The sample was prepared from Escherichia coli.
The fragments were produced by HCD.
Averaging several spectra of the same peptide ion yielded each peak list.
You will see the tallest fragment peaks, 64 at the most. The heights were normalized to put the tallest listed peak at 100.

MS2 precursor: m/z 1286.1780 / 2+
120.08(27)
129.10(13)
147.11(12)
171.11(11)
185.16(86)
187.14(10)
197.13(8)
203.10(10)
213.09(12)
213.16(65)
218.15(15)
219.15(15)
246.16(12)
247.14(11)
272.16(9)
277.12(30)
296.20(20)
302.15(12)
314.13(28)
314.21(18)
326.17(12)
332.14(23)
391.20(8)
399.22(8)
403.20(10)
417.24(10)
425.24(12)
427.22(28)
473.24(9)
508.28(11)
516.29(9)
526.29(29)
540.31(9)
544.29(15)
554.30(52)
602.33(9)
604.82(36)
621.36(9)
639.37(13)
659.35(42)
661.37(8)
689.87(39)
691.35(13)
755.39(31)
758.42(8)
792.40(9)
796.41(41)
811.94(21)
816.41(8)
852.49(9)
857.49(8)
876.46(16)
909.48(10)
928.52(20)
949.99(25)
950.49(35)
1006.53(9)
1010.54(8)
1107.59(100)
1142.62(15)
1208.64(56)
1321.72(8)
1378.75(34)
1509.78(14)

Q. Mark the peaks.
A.
immonium F: 120.08
y1-H2O: 129.10
y1: 147.11
internal-GI: 171.11
a2: 185.16
b2: 213.16
y2: 218.15
internal-GIT: 272.16
internal-FE: 277.12
b3-H2O: 296.20
internal-TET-H2O: 314.13
b3: 314.21
internal-TET: 332.14
y4: 417.24
b4-H2O: 425.24
b5-H2O: 526.29
b5: 544.29
y6: 602.33
y12^2+: 604.82
b6-H2O: 639.37
y7: 659.35
y13^2+: 661.37
y14^2+: 689.87
y8: 796.41
y9: 909.48
y10: 1010.54
y11: 1107.59
y12: 1208.64
y13: 1321.72
y14: 1378.75

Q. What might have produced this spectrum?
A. {"VLTETIFELM[+15.9949]GITPTLHGGQAQAK": "99%"}

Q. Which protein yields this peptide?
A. Uncharacterized protein YbiB (ybiB, P30177), residues 124 to 147.

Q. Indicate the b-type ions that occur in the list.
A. b2, b3 and b5.

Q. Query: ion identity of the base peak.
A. That's y11 at m/z 1107.59, in other words the last 11 residues (PTLHGGQAQAK), charge 1+.

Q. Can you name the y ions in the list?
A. y1, y2, y4, y6, y7, y8, y9, y10, y11, y12, y13 and y14.